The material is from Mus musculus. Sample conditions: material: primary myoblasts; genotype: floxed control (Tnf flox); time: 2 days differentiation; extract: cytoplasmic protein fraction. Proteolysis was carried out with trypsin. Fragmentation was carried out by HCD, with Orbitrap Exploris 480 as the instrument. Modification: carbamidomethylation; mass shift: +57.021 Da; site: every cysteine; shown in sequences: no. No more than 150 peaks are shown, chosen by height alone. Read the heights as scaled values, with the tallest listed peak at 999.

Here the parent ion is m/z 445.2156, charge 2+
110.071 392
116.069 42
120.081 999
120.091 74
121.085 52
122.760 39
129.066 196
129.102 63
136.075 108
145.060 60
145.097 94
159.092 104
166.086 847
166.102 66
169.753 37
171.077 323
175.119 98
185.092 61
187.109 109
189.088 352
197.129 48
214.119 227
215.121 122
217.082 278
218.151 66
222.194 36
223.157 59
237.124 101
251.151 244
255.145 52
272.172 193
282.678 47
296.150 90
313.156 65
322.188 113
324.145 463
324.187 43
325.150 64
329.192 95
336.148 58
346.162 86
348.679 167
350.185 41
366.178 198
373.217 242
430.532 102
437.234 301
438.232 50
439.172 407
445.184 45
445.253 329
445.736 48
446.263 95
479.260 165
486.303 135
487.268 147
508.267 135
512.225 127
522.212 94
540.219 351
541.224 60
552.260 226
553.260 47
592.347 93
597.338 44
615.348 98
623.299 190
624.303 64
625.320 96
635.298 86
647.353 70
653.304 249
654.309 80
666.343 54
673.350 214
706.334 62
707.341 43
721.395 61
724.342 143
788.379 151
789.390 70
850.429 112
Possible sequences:
1) TDWHLAF | confident
Mods: none
Chemical formula: C43H56N10O11
Mass error: +4.1 ppm
Share of listed intensity explained: 56%
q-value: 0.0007
Taxon: Mus musculus
Measured neutral mass: 888.417 Da
Ions assigned: {"110.07": "imm(H)", "120.08": "imm(F)", "121.09": "imm(F) iso1", "159.09": "imm(W)", "166.09": "y1", "189.09": "a2", "217.08": "b2", "223.16": "int. HL-CO", "237.12": "y2", "251.15": "int. HL", "296.15": "int. WH-CO", "322.19": "int. HLA", "324.15": "int. WH", "325.15": "int. WH iso1", "439.17": "int. DWH", "487.27": "y4", "508.27": "int. WHLA", "512.23": "a4", "522.21": "b4-H2O", "540.22": "b4", "541.22": "b4 iso1", "552.26": "int. DWHL", "553.26": "int. DWHL iso1", "635.30": "b5-H2O", "653.30": "b5", "654.31": "b5 iso1", "673.35": "y5", "706.33": "b6-H2O", "707.34": "b6-H2O iso1", "724.34": "b6", "788.38": "y6", "789.39": "y6 iso1"}